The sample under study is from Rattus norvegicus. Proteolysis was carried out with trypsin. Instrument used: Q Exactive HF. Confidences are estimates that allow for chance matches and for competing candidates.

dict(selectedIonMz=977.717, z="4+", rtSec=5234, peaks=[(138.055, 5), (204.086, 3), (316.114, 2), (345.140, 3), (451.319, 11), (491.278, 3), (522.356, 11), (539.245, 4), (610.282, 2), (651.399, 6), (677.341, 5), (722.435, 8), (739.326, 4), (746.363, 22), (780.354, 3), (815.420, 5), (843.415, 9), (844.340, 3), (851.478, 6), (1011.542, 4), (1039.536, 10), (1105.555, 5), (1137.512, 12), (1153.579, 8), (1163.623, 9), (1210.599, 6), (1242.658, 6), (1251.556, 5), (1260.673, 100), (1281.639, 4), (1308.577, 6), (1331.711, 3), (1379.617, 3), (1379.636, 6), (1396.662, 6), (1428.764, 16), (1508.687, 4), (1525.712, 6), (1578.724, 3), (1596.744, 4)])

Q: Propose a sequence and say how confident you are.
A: [TMTpro]-GEGES[Phospho]PPVNGADEAAGATGDAIEPAPPSQEAEAK[TMTpro] (99%)

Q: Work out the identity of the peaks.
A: 1260.673 [y9], 746.363 [b5-H3PO4], 1428.764 [y11], 1137.512 [b8], 522.356 [y2], 451.319 [y1], 1039.536 [b8-H3PO4], 843.415 [b6-H3PO4], 1163.623 [y8], 722.435 [y4], 1153.579 [b9-H3PO4], 651.399 [y3], 1525.712 [b13-H3PO4], 1210.599 [b10-H3PO4], 1242.658 [y9-H2O], 851.478 [y5], 1396.662 [b12-H3PO4], 1308.577 [b10], 1251.556 [b9], 677.341 [b4], 1281.639 [b11-H3PO4], 539.245 [int(PPSQE)], 1596.744 [b14-H3PO4], 345.140 [int(SQE)], 844.340 [b5], 1379.617 [b11], 1331.711 [y10], 491.278 [b2], 610.282 [int(PPSQEA)], 316.114 [int(EGE)]